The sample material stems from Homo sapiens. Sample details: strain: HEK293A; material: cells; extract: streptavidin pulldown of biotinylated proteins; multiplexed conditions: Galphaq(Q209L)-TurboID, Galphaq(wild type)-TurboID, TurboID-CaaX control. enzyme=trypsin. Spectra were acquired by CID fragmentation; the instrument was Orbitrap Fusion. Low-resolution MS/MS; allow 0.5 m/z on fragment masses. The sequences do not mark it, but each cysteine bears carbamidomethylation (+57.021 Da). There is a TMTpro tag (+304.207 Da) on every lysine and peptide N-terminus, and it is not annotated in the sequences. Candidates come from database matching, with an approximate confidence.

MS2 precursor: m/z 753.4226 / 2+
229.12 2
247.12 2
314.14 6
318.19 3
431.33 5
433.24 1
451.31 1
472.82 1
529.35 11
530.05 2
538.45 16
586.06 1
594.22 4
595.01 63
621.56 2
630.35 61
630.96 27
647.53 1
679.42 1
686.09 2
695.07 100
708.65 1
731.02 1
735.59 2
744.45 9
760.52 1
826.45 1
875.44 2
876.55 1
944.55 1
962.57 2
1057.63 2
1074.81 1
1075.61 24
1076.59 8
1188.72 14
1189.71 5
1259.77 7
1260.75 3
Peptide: NLDLDSIIAEV - almost certain
Modifications: only the fixed ones
Calculated monoisotopic mass: 1504.8309 Da
Error: -0.2 ppm
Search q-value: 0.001
Cleavage: one end was not made by the enzyme
Order not shown by the fragments: N1-L4, E10-V11
Peak labels: 247.12 y2; 318.19 y3; 431.33 y4; 760.52 b4; 875.44 b5; 962.57 b6; 1075.61 b7; 1188.72 b8; 1259.77 b9; 630.35 b3-NH3; 944.55 b6-H2O; 1057.63 b7-H2O; 744.45 precursor-H2O 2+; 876.55 b5 isotope; 1076.59 b7 isotope; 1189.71 b8 isotope; 1260.75 b9 isotope